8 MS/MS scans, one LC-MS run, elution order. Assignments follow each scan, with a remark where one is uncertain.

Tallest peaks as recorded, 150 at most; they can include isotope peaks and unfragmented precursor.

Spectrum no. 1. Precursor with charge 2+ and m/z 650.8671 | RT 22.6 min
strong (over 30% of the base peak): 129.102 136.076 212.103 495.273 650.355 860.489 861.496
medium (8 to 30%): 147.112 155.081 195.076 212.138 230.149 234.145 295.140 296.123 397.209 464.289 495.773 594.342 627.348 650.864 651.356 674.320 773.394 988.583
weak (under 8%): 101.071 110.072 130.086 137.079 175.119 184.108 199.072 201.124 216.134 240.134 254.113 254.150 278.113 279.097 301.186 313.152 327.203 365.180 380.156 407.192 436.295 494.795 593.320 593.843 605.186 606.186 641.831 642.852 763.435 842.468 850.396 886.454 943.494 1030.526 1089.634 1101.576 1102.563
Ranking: {"NPTKPIGPVYSK": "almost certain, 99%"}
Peaks accounted for: 860.489 (y8); 129.102 (y1-18); 136.076 (immonium Y); 861.496 (y8 M+1); 212.103 (b2); 234.145 (y2); 147.112 (y1); 397.209 (y3); 195.076 (b2-17); 988.583 (y9); 230.149 (internal TK); 650.864 (precursor^2); 296.123 (b3-17); 627.348 (internal PIGPVY); 155.081 (internal GP); 295.140 (b3-18); 212.138 (internal TK-18); 464.289 (internal PIGPV); 1089.634 (y10); 327.203 (internal PTK); 763.435 (y7); 313.152 (b3); 184.108 (a2); 254.150 (internal GPV); 494.795 (y9^2); 130.086 (y1-17); 593.843 (y11^2); 137.079 (immonium Y M+1); 216.134 (y2-18)

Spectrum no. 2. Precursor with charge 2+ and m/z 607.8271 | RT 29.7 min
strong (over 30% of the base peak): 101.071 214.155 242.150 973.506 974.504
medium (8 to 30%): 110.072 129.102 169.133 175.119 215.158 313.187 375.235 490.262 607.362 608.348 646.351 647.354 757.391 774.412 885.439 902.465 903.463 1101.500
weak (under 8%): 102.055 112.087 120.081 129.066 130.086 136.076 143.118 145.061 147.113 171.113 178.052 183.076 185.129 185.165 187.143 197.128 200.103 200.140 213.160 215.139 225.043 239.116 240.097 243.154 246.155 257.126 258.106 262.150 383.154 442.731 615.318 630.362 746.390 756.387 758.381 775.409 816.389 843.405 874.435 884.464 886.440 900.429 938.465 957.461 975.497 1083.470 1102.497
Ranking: {"[Carbamidomethyl]-ALAQQGVDISR": "highly likely, 85%"}
Peaks accounted for: 214.155 (a2); 973.506 (y9); 101.071 (a1); 242.150 (b2); 974.504 (y9 M+1); 646.351 (y6); 375.235 (y3); 902.465 (y8); 175.119 (y1); 774.412 (y7); 885.439 (y8-17); 757.391 (y7-17); 313.187 (b3); 490.262 (y4); 215.158 (a2 M+1); 647.354 (y6 M+1); 903.463 (y8 M+1); 262.150 (y2); 200.103 (internal AQ); 442.731 (y8-18^2); 257.126 (internal QQ); 886.440 (y8-17 M+1); 884.464 (y8-18); 129.066 (b1); 185.129 (internal LA); 775.409 (y7 M+1); 243.154 (b2 M+1); 112.087 (immonium R-17)

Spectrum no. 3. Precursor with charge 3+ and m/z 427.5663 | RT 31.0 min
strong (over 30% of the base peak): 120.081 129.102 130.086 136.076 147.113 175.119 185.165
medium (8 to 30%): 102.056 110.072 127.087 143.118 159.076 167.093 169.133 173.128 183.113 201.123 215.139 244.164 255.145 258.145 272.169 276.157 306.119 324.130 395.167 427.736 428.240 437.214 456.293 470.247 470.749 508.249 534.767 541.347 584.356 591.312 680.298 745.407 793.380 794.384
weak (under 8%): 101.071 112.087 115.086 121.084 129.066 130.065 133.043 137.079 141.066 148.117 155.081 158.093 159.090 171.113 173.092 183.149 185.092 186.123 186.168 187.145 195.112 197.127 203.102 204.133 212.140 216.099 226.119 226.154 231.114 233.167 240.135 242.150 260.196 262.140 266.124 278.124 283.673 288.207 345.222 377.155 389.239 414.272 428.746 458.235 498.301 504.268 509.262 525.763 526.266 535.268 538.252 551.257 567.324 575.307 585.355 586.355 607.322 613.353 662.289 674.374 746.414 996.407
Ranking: {"VIEH[Carbamidomethyl]AVADLEK": "more likely than not, 75%"}
Peaks accounted for: 129.102 (y1-18); 147.113 (y1); 130.086 (y1-17); 185.165 (a2); 110.072 (immonium H); 102.056 (immonium E); 258.145 (y2-18); 470.247 (y8^2); 534.767 (y9^2); 437.214 (internal IEH[Carbamidomethyl]); 395.167 (internal EH[Carbamidomethyl]A); 591.312 (y10^2); 745.407 (y7); 276.157 (y2); 508.249 (internal IEH[Carbamidomethyl]A); 470.749 (y8^2 M+1); 525.763 (y9-18^2); 607.322 (b5); 389.239 (y3); 575.307 (y5); 674.374 (y6); 504.268 (y4); 526.266 (y9-18^2 M+1); 377.155 (internal EH[Carbamidomethyl]A-18); 535.268 (y9^2 M+1); 186.168 (a2 M+1); 242.150 (internal AVA); 746.414 (y7 M+1); 148.117 (y1 M+1)

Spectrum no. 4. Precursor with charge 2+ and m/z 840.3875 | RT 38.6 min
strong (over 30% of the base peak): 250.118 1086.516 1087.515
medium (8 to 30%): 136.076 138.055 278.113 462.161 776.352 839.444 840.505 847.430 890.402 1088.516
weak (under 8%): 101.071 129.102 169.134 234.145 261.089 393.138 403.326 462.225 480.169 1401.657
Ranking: {"NYDSLPVNANEAESR via the M+1 peak": "almost certain, 99%"}
Peaks accounted for: 1086.516 (y10); 1087.515 (y10 M+1); 250.118 (a2); 278.113 (b2); 1088.516 (y10 M+2); 136.076 (immonium Y); 462.161 (b4-18); 890.402 (y8); 776.352 (y7); 1401.657 (y13); 462.225 (y4); 480.169 (b4); 393.138 (b3); 261.089 (b2-17)

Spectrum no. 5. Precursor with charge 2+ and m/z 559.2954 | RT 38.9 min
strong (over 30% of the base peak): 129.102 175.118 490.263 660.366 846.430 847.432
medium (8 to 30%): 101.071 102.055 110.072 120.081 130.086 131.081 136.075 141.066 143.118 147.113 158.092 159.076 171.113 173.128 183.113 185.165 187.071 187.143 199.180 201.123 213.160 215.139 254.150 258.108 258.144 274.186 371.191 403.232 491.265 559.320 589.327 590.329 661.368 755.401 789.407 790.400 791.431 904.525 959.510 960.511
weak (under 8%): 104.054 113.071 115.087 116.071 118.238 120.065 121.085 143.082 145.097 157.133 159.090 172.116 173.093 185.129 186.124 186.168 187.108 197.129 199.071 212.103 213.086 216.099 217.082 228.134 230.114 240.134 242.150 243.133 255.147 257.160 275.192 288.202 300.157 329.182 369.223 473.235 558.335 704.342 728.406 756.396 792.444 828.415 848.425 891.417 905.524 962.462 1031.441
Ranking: no reliable match

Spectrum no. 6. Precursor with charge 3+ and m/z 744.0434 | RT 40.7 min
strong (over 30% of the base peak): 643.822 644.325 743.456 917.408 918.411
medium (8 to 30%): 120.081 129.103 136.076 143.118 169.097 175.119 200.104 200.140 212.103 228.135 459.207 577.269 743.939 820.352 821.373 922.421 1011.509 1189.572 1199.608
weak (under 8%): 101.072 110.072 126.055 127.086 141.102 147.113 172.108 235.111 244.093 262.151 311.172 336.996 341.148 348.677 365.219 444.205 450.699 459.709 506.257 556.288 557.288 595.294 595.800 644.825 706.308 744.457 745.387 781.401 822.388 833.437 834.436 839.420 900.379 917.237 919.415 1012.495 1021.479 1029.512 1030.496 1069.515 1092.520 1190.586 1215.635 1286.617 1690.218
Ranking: {"NISELKDGATVAIPNEGSNSGR via the M+1 peak": "highly likely, 90%"}
Peaks accounted for: 917.408 (y9); 918.411 (y9 M+1); 200.140 (a2); 459.207 (y9^2); 577.269 (y6); 175.119 (y1); 1199.608 (b12); 212.103 (internal PN); 820.352 (y8); 228.135 (b2); 1011.509 (b10-18); 1029.512 (b10); 919.415 (y9 M+2); 1030.496 (y10); 341.148 (internal PNE); 244.093 (internal NE); 706.308 (y7); 556.288 (b11-17^2); 900.379 (y9-17); 1012.495 (b10-17); 506.257 (b10-18^2); 839.420 (b8-18); 444.205 (b4); 450.699 (y9-17^2); 459.709 (y9^2 M+1)

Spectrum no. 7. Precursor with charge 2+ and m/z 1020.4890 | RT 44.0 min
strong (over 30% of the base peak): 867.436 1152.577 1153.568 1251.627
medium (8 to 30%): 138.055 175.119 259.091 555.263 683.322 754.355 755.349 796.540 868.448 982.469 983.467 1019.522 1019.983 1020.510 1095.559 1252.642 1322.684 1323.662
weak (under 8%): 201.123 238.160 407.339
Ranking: {"VTEEEEAVGLDLAQHNER via the M+1 peak": "almost certain, 99%"}
Peaks accounted for: 1152.577 (y10); 867.436 (y7); 982.469 (y8); 1322.684 (y12); 754.355 (y6); 1095.559 (y9); 555.263 (y4); 683.322 (y5); 983.467 (y8 M+1); 175.119 (y1); 1019.983 (precursor^2); 259.091 (internal EE); 201.123 (b2)

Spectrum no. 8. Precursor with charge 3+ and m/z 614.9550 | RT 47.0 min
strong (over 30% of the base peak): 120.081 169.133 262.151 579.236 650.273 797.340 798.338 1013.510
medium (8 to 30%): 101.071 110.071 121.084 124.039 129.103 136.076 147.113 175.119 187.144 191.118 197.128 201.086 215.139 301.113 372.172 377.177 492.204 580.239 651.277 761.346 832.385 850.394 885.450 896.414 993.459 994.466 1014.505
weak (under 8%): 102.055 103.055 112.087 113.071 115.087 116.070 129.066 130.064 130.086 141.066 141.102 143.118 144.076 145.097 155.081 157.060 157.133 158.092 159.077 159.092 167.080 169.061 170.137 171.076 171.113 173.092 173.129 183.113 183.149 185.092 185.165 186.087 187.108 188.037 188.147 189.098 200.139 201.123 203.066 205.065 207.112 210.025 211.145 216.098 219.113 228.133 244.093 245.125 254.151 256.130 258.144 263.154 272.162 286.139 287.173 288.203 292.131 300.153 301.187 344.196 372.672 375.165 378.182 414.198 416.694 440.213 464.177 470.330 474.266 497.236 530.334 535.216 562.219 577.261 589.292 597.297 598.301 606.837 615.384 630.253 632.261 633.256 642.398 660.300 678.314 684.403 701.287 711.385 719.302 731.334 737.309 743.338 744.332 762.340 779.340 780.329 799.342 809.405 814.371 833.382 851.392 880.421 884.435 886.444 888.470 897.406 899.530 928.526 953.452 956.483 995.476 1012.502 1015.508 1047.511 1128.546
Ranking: no peptide assigned

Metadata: The protease used was trypsin. Run on Q Exactive HF, fragmented with HCD.